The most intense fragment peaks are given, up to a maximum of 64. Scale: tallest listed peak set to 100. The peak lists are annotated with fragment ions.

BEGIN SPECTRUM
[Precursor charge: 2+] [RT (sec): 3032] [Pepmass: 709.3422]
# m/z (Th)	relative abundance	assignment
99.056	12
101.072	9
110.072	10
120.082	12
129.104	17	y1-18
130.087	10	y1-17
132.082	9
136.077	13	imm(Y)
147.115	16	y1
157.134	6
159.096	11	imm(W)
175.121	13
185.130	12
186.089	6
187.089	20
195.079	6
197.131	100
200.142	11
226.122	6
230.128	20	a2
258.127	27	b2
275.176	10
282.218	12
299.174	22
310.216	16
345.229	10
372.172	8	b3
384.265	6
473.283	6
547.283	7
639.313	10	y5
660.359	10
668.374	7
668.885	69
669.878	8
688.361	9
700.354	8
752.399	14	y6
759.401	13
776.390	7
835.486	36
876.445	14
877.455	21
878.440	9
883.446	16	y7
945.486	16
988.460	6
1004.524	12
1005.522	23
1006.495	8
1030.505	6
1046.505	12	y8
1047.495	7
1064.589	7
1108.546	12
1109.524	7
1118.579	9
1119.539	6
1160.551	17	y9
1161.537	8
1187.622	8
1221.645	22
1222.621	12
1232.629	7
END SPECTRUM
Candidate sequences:
* AWNYMLNNYTK (near certain, 99%)
Mods: none; Precursor mass error: +14.3 ppm; Bonds covered: 6 of 10; Source protein: Methylsterol monooxygenase 1 (MSMO1, Q15800); Taxon: Homo sapiens; Precursor neutral mass: 1416.670 Da; Termini: one end was not made by the enzyme; Order not shown by the fragments: A1-W2, N7-T10

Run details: The sample derives from Homo sapiens. The sample: strain: HK-2; material: cells. Proteolytic enzyme: trypsin. These are HCD spectra acquired on Q Exactive.